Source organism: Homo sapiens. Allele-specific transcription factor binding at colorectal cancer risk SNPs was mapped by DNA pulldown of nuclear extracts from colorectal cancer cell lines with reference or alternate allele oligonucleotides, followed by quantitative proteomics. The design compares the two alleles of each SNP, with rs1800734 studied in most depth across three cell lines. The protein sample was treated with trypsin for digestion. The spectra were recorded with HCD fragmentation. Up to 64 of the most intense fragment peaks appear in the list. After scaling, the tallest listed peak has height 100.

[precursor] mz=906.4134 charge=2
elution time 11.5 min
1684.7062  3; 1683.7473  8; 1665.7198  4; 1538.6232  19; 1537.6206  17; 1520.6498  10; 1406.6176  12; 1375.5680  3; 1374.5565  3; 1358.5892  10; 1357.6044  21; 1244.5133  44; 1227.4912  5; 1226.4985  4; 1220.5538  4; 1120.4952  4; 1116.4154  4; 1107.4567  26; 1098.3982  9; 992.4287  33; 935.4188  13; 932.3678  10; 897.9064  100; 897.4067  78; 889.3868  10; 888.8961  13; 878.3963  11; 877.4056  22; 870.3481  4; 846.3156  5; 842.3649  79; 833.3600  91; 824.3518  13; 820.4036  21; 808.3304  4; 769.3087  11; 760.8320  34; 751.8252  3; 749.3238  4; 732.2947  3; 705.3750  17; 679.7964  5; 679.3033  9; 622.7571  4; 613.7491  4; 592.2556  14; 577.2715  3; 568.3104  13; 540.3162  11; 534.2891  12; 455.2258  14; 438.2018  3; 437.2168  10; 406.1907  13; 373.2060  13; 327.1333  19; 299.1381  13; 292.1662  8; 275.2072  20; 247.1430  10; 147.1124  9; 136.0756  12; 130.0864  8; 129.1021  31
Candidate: KYYLHDDREGEGSDK
Confidence in the match: 0.99
Chemical formula: C77H114N22O29
Error: +0.0 ppm
Explained intensity: 80%
Species: Homo sapiens
Peak annotations:
147.1124  y1 +K
406.1907  y4 +GSD
592.2556  y6 +GE
877.4056  y8 +RE
992.4287  y9 +D
1107.4567  y10 +D
1244.5133  y11 +H
622.7571  y11 2+
1357.6044  y12 +L
679.3033  y12 2+
1520.6498  y13 +Y
760.8320  y13 2+
1683.7473  y14 +Y
842.3649  y14 2+
292.1662  b2 +KY
455.2258  b3 +Y
568.3104  b4 +L
705.3750  b5 +H
820.4036  b6 +D
935.4188  b7 +D
1220.5538  b9 +RE
1406.6176  b11 +GE
1665.7198  b14 +GSD
833.3600  b14 2+
129.1021  y1-H2O
130.0864  y1-NH3
1226.4985  y11-H2O
1227.4912  y11-NH3
613.7491  y11-H2O 2+
751.8252  y13-H2O 2+
437.2168  b3-H2O
438.2018  b3-NH3
824.3518  b14-H2O 2+
540.3162  a4
897.4067  prec-H2O 2+
897.9064  prec-NH3 2+
299.1381  YY-CO internal
327.1333  YY internal
136.0756  Imm-Y